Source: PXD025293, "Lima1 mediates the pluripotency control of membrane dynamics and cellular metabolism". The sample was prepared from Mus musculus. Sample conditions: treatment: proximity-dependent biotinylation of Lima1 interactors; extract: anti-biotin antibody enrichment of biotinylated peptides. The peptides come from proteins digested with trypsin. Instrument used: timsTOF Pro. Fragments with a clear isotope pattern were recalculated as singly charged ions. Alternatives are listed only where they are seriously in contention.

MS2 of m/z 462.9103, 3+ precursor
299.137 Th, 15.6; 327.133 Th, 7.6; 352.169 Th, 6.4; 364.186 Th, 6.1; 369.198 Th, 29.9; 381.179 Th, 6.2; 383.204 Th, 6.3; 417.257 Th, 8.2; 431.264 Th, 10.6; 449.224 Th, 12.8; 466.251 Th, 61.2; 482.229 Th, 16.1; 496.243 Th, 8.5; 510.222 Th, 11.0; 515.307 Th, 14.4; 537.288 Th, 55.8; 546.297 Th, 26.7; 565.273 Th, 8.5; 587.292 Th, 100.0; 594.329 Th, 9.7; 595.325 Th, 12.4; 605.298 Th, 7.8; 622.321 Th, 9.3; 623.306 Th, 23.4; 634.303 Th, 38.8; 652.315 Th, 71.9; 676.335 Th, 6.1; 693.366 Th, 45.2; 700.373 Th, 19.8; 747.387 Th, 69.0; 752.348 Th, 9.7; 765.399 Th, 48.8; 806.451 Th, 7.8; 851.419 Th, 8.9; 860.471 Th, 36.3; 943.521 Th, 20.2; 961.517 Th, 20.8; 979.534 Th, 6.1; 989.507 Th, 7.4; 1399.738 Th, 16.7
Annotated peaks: {"299.137": "a2", "327.133": "b2", "352.169": "y3-NH3", "364.186": "int. YVT", "369.198": "y3", "449.224": "y4-NH3", "466.251": "y4", "537.288": "y5", "622.321": "b5-H2O", "634.303": "y6", "747.387": "y7", "860.471": "y8", "961.517": "y9"}
Leading candidate: YYVTIID[Dehydrated]APGHR [low]; YYVT[Dehydrated]IIDAPGHR [very low]
Localization is not certain.